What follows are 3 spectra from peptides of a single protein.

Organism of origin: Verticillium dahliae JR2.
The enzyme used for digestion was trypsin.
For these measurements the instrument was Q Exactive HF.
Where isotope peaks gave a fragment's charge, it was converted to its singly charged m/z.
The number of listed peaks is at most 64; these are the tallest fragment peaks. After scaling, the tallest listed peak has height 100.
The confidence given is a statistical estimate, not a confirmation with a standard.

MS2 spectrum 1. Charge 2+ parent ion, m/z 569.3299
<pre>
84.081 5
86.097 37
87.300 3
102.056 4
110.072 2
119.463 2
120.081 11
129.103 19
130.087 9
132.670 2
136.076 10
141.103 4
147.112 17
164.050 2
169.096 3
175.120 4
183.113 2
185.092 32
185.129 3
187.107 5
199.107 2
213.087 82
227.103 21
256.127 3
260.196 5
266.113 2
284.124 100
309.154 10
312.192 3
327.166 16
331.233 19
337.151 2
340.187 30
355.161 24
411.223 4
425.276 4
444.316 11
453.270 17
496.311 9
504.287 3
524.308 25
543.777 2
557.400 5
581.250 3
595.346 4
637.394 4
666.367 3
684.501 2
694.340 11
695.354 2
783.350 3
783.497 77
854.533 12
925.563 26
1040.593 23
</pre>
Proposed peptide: PDAAPEIIALK
Probability: 0.99
Also possible: n/a
Fragment ions: 84.081 [imm(K-NH3)], 86.097 [imm(L/I)], 102.056 [imm(E)], 129.103 [y1-H2O], 130.087 [y1-NH3], 141.103 [int AP-CO], 147.112 [y1], 169.096 [int AP], 185.092 [a2], 185.129 [int IA], 199.107 [int PE-CO], 213.087 [b2], 227.103 [int PE], 256.127 [a3], 260.196 [y2], 266.113 [b3-H2O], 284.124 [b3], 327.166 [a4], 331.233 [y3], 337.151 [b4-H2O], 340.187 [int PEI], 355.161 [b4], 411.223 [int APEI], 444.316 [y4], 453.270 [int PEII], 524.308 [int PEIIA], 557.400 [y5], 581.250 [b6], 637.394 [int PEIIAL], 694.340 [b7], 783.497 [y7], 854.533 [y8], 925.563 [y9], 1040.593 [y10]

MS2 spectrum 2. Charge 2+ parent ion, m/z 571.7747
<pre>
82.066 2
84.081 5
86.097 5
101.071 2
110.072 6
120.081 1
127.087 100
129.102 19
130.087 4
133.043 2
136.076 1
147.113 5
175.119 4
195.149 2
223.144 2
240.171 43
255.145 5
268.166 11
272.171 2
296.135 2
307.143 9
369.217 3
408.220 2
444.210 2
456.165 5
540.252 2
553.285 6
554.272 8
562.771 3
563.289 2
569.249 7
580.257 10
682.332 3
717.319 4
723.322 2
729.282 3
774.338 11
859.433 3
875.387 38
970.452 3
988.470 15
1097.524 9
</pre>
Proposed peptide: [+57.0215]-PLTGHC[+57.0215]LC[+57.0215]K
Probability: 0.85
Also possible: n/a
Fragment ions: 84.081 [imm(K-NH3)], 86.097 [imm(L/I)], 110.072 [imm(H)], 127.087 [a1], 129.102 [y1-H2O], 130.087 [y1-NH3], 133.043 [imm(C(cam))], 147.113 [y1], 240.171 [a2], 268.166 [b2], 296.135 [int TGH], 307.143 [y2], 369.217 [b3], 408.220 [b4-H2O], 456.165 [int TGHC[+57.0215]], 562.771 [prec-H2O 2+], 563.289 [b5], 580.257 [y4], 717.319 [y5], 723.322 [b6], 774.338 [y6], 875.387 [y7], 970.452 [y8-H2O], 988.470 [y8]

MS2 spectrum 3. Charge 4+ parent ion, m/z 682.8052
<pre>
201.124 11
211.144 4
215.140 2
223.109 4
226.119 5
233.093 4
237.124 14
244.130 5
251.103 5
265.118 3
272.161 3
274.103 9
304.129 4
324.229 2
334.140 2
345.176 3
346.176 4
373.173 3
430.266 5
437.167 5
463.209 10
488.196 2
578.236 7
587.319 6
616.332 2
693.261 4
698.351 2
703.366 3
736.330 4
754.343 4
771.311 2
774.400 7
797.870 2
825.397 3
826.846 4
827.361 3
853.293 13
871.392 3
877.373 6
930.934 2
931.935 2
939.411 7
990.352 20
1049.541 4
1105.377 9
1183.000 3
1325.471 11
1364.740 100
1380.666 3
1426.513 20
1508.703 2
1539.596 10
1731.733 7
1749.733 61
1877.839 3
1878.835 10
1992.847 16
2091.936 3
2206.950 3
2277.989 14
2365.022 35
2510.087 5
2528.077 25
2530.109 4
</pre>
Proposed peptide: VTYSADVDKPLLTGYDHC[+57.0215]DDC[+57.0215]QR
Probability: 0.99
Also possible: n/a
Fragment ions: 201.124 [b2], 211.144 [int PL], 215.140 [int LT], 223.109 [int YS-CO], 233.093 [int YS-H2O], 237.124 [int TY-CO], 244.130 [int DK], 251.103 [int YS], 265.118 [int TY], 272.161 [int LTG], 274.103 [int SAD], 324.229 [int PLL], 346.176 [b3-H2O], 373.173 [int SADV], 437.167 [int YSAD], 463.209 [y3], 578.236 [y4], 693.261 [y5], 736.330 [y18 3+], 826.846 [y13 2+], 853.293 [y6], 939.411 [y15 2+], 990.352 [y7], 1105.377 [y8], 1183.000 [y20 2+], 1325.471 [y10], 1426.513 [y11], 1539.596 [y12], 1731.733 [y14-H2O], 1749.733 [y14], 1877.839 [y15], 1992.847 [y16], 2091.936 [y17], 2206.950 [y18], 2277.989 [y19], 2365.022 [y20], 2510.087 [y21-H2O], 2528.077 [y21]

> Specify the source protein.
CENP-V/GFA domain-containing protein (BJF96_g9300, A0A2J8DU20).

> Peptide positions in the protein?
PLTGHCLCK (2-10), VTYSADVDKPLLTGYDHCDDCQR (12-34), PDAAPEIIALK (86-96).

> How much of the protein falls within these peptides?
Coverage by residue: 43 of 136 (32%).